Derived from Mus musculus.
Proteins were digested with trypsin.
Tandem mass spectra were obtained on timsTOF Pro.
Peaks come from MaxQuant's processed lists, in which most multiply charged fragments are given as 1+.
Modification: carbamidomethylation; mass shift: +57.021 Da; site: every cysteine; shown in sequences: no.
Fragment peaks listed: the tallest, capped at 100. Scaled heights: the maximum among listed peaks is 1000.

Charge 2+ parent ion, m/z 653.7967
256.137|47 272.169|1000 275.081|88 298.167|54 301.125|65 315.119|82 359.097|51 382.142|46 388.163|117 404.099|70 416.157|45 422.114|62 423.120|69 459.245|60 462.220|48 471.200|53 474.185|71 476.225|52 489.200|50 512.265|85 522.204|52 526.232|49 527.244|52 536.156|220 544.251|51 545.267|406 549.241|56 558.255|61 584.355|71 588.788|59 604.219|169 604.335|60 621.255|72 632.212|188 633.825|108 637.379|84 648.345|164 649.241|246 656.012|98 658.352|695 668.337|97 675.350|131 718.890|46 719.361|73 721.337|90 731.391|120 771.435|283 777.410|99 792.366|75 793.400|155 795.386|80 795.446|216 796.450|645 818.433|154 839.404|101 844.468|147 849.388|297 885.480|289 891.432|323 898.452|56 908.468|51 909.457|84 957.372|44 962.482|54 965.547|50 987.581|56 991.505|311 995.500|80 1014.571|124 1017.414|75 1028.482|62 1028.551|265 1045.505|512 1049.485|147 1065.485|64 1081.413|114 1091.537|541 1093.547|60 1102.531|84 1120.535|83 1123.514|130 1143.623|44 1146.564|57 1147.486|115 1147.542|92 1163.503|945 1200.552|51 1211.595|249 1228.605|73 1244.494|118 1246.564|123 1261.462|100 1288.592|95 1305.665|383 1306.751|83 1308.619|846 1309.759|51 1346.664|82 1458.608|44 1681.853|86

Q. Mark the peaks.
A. y2 +PR = 272.169; y5 +GTD = 545.267; y6 +L = 658.352; y7 +L = 771.435; y8 +N = 885.480; y9 +C = 1045.505; y10 +T = 1146.564; b3 +CTC = 422.114; b4 +N = 536.156; b5 +L = 649.241; y9-NH3 = 1028.482; b3-H2O = 404.099; b5-NH3 = 632.212; b9-H2O = 1017.414; int CNL = 388.163

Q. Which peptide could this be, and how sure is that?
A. CTCNLLGTDPR (prob. 99%)

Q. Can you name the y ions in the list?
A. y2, y5, y6, y7, y8, y9 and y10.

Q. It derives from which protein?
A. Laminin subunit beta-2 (Lamb2, Q61292), residues 1039 to 1049.

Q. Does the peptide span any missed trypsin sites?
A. There are none.

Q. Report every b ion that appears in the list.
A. b3, b4 and b5.